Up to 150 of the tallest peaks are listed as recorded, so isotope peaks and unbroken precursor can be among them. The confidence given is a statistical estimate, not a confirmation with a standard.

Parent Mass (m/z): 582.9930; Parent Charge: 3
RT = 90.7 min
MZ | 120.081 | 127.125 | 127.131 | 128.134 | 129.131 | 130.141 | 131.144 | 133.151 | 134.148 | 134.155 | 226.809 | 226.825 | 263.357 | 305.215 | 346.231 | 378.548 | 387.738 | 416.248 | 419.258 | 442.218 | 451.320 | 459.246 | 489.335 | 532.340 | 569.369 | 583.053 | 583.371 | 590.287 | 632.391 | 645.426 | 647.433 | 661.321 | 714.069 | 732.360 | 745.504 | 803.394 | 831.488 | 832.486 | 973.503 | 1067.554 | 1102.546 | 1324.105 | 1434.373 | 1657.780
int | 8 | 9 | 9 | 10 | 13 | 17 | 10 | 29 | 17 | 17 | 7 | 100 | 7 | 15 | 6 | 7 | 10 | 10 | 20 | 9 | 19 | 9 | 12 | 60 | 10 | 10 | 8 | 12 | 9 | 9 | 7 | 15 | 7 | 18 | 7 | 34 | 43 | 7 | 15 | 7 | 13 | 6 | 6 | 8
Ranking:
1) [+304.2071]-NLIEGIAAAMHFR (confident, 99%)
Modified residues: a TMTpro tag on the N-terminus
Formula: C72[13C]7H128N20[15N]2O20S
Monoisotopic mass: 1745.9571 Da
Mass error: +0.0 ppm
Matched intensity: 61%
Neutral mass: 1745.957 Da
Order not shown by the fragments: H11-R13
Ion assignments: imm F at 120.08, reporter at 127.13, reporter at 127.13, reporter at 128.13, reporter at 129.13, reporter at 130.14, reporter at 131.14, reporter at 133.15, reporter at 134.15, reporter at 134.16, whole tag at 305.22, b1 at 419.26, y3-NH3 at 442.22, y3 at 459.25, b2 at 532.34, y4 at 590.29, b3 at 645.43, y5 at 661.32, y6 at 732.36, y7 at 803.39, b5 at 831.49, b5 M+1 at 832.49, y9 at 973.50, y10 at 1102.55

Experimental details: The protein sample was treated with trypsin for digestion. Data acquired on Orbitrap Fusion Lumos.